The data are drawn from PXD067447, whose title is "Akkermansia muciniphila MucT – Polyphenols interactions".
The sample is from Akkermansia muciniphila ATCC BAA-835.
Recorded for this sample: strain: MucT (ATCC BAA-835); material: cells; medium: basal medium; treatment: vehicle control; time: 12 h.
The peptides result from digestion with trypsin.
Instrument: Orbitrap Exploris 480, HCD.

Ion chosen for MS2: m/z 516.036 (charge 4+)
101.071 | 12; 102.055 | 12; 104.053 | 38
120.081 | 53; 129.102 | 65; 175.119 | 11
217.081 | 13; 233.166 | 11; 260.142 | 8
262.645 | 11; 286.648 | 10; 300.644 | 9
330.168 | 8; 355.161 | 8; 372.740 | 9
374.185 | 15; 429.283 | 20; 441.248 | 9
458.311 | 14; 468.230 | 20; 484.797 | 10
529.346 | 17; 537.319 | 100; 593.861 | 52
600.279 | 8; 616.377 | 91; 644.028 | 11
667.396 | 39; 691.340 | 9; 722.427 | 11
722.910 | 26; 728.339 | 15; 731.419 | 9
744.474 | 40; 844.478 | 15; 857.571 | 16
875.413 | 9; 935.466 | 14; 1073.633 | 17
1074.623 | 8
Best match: MKNPEQFLSELKSAGLLR
Estimated confidence: firm, 99%
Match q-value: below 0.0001 | Protein match: 8-amino-7-oxononanoate synthase (Amuc_1393, B2UKU4) | Neutral mass: 2060.115 Da | Order not fixed by the main ion series: P4-E5, S9-E10, G15-L17
Assignments: Imm-Q 101.071; Imm-E 102.055; Imm-M 104.053; Imm-F 120.081; y(1) 175.119; internal SE 217.081; b(2) 260.142; b(5)++ 300.644; internal LSE 330.168; internal PEQ 355.161; y(7)++ 372.740; b(3) 374.185; y(8)++ 429.283; y(4) 458.311; y(9)-H2O++ 484.797; y(5) 529.346; y(10)++ 537.319; y(11)++ 593.861; b(5) 600.279; y(6) 616.377; y(17)+++ 644.028; y(12)++ 667.396; y(13)-H2O++ 722.427; y(13)-NH3++ 722.910; b(6) 728.339; y(13)++ 731.419; y(7) 744.474; y(15)++ 844.478; b(7) 875.413; y(10) 1073.633